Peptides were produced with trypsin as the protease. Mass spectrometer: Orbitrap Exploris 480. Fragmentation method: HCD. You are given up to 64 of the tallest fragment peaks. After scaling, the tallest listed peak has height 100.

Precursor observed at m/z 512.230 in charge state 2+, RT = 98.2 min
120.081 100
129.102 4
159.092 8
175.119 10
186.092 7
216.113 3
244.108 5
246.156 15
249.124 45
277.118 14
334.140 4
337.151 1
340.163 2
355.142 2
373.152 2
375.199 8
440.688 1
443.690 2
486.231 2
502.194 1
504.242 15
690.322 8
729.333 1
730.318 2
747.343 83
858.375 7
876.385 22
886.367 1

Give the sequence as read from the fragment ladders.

For precursor m/z 512.230 and charge 2+: neutral mass 1022.445 Da.

y series, read from the C-terminus, beginning at water plus a proton (19.018):
y1 175.119: +156.101 = R
y2 246.156: +71.037 = A
y3 375.199: +129.043 = E
y4 504.242: +129.043 = E
y5 690.322: +186.080 = W
y6 747.343: +57.021 = G
y7 876.385: +129.042 = E
Subtracting the last y ion from MH+: 147.07 = F

b ions, from the N-terminus, starting at a proton (1.007):
b2 277.118: +276.111 = a gap (could be E + F, in either order)
b3 334.140: +57.022 = G

Result: FEGWEEAR, 1022.446 Da (calculated).

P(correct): 0.99
Fragment assignments: Imm-F = 120.081 | Imm-W = 159.092 | y1 = 175.119 | y4-NH3^2 = 244.108 | y2 = 246.156 | a2 = 249.124 | b2 = 277.118 | b3 = 334.140 | y5-NH3^2 = 337.151 | internal EGW-H2O = 355.142 | internal EGW = 373.152 | y3 = 375.199 | y4-H2O = 486.231 | internal EGWE = 502.194 | y4 = 504.242 | y5 = 690.322 | y6-H2O = 729.333 | y6-NH3 = 730.318 | y6 = 747.343 | y7-H2O = 858.375 | y7 = 876.385